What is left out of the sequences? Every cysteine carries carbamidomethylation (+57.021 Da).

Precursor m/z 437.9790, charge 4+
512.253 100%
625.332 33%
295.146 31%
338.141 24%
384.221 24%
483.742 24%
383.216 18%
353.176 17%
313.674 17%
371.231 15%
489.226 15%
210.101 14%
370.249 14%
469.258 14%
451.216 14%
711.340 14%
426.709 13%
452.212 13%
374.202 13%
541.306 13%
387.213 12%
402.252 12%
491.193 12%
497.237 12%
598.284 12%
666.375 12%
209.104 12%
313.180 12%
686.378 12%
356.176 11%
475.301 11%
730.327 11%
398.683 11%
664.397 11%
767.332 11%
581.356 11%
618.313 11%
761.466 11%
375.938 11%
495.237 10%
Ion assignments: [(295.146, "y2-NH3"), (313.180, "y5 2+"), (383.216, "y3"), (469.258, "HAFL internal"), (495.237, "y4-NH3"), (497.237, "b9-H2O 2+"), (512.253, "y4"), (625.332, "y5"), (767.332, "b7-NH3")]
First choice: WAGNHAFLNLLEAHR, probability 0.60; or another sequence or form, probability 0.40
Precursor neutral mass: 1747.887 Da

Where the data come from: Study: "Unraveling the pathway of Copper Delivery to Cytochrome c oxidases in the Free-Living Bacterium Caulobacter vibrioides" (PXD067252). Organism: Caulobacter vibrioides NA1000. Sample details: strain: NA1000; material: whole cells. The sample was digested using trypsin. Spectra were acquired on timsTOF Pro.